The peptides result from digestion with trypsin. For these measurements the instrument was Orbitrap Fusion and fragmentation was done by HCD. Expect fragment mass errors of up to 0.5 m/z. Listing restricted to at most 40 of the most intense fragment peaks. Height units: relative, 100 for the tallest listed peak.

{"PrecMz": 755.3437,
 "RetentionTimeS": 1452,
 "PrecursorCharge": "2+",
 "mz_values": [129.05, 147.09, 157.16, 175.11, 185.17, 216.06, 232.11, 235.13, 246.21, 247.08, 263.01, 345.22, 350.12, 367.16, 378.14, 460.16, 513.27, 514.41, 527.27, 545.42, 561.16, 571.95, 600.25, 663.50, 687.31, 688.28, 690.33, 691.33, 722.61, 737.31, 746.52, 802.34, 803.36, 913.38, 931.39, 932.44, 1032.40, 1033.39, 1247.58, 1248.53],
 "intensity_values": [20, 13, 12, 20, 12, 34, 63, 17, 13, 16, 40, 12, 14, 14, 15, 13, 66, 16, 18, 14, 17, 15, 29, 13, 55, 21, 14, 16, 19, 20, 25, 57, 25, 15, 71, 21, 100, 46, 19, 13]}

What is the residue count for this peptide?
A total of 14 residues.

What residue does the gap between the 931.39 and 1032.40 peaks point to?
Delta = 101.01; match: threonine (T) (residue mass 101.05).

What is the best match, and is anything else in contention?
- FDSQTEDSSPAIGR | very strong

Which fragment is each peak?
y1+ (175.11) | y2+ (232.11) | y3+ (345.22) | y5+ (513.27) | y6+ (600.25) | y7+ (687.31) | y8+ (802.34) | y9+ (931.39) | y10+ (1032.40) | y12+ (1247.58) | b2+ (263.01) | b3+ (350.12) | y9-H2O+ (913.38) | y11-H2O++ (571.95) | b4-H2O+ (460.16) | b5-H2O+ (561.16) | b6-H2O+ (690.33) | b6-NH3+ (691.33) | a2+ (235.13) | precursor-H2O++ (746.52) | y5+ isotope (514.41) | y7+ isotope (688.28) | y8+ isotope (803.36) | y9+ isotope (932.44) | y10+ isotope (1033.39) | y12+ isotope (1248.53)

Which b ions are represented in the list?
b2 and b3.

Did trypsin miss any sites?
Zero missed sites.

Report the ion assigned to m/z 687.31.
The ion at m/z 687.31 is y7+, corresponding to the last 7 residues (SSPAIGR), charge 1+.